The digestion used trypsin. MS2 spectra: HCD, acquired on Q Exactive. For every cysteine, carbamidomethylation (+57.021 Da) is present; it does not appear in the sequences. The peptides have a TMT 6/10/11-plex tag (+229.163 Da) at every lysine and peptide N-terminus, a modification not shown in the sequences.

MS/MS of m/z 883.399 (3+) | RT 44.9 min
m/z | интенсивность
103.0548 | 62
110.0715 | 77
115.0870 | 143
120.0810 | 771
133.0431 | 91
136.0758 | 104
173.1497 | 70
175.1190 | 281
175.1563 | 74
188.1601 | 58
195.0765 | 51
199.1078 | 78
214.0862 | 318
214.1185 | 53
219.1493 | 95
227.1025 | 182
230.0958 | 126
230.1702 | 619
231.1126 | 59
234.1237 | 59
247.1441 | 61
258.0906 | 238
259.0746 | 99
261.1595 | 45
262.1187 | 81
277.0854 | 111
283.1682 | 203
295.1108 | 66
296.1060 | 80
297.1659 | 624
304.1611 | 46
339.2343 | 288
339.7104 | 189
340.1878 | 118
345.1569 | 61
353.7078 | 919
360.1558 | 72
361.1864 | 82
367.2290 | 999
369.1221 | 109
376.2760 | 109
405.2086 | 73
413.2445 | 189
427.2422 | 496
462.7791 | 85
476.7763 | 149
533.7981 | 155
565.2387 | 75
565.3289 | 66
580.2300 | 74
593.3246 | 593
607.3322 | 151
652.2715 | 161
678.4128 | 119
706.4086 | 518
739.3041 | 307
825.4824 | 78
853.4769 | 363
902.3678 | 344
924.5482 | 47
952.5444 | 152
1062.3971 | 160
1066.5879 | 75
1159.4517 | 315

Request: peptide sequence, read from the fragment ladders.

The precursor ion (m/z 883.399, charge 3+) has a neutral mass of 2647.175 Da.

y ladder from the C-terminus, baseline water + proton = 19.018:
y1 175.1190: +156.1012 = R
y2 304.1611: +129.0421 = E
y3 405.2086: +101.0475 = T
y4 565.2387: +160.0301 = C(+57.02)
y5 652.2715: +87.0328 = S
y6 739.3041: +87.0326 = S
y7 902.3678: +163.0637 = Y
y8 1062.3971: +160.0293 = C(+57.02)
y9 1159.4517: +97.0546 = P
Taking the last y ion from MH+ leaves 1488.73 = a stretch that the mass alone does not identify

From a start of one proton (1.007), the b ions read from the N-terminal end:
b1 367.2290: +366.2217 = H with the terminal +229.16
b3 593.3246: +226.0956 = a gap that could be E + P
b4 706.4086: +113.0840 = L/I
b5 853.4769: +147.0683 = F
b6 952.5444: +99.0675 = V
b7 1066.5879: +114.0435 = N

From b 1066.5879, y 1159.4517 and the neutral mass: 423.15 = a stretch that the mass alone does not identify

Reading, N- to C-terminus: H<gap 226.0956>LFVN<gap 423.15>PCYSSCTER (unresolved stretches are given as masses). Mass does not tell L from I, so L stands for either.

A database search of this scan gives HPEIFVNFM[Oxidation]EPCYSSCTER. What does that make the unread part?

Gap 226.0956 -> PE (226.095)
Gap 423.15 -> FM[Oxidation]E (423.146)
Its calculated mass is 2647.171 Da, and the precursor gives 2647.175.

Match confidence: near certain
Fragment assignments: 110.0715 (imm H) | 120.0810 (imm F) | 133.0431 (imm C(cam)) | 136.0758 (imm Y) | 175.1190 (y1) | 199.1078 (internal PE-CO) | 214.1185 (internal VN) | 219.1493 (internal FV-CO) | 227.1025 (internal PE) | 230.0958 (internal PC-CO) | 230.1702 (tag ion) | 234.1237 (internal NF-CO) | 247.1441 (internal FV) | 258.0906 (internal PC) | 259.0746 (internal M[Oxidation]E-H2O) | 261.1595 (internal IF) | 262.1187 (internal NF) | 277.0854 (internal M[Oxidation]E) | 295.1108 (internal FM[Oxidation]) | 297.1659 (b3++) | 304.1611 (y2) | 339.2343 (a1) | 340.1878 (internal PEI) | 353.7078 (b4++) | 361.1864 (internal FVN) | 367.2290 (b1) | 405.2086 (y3) | 427.2422 (b5++) | 476.7763 (b6++) | 533.7981 (b7++) | 565.2387 (y4) | 565.3289 (a3) | 580.2300 (y9++) | 593.3246 (b3) | 607.3322 (b8++) | 652.2715 (y5) | 678.4128 (a4) | 706.4086 (b4) | 739.3041 (y6) | 825.4824 (a5) | 853.4769 (b5) | 902.3678 (y7) | 924.5482 (a6) | 952.5444 (b6) | 1062.3971 (y8) | 1066.5879 (b7) | 1159.4517 (y9)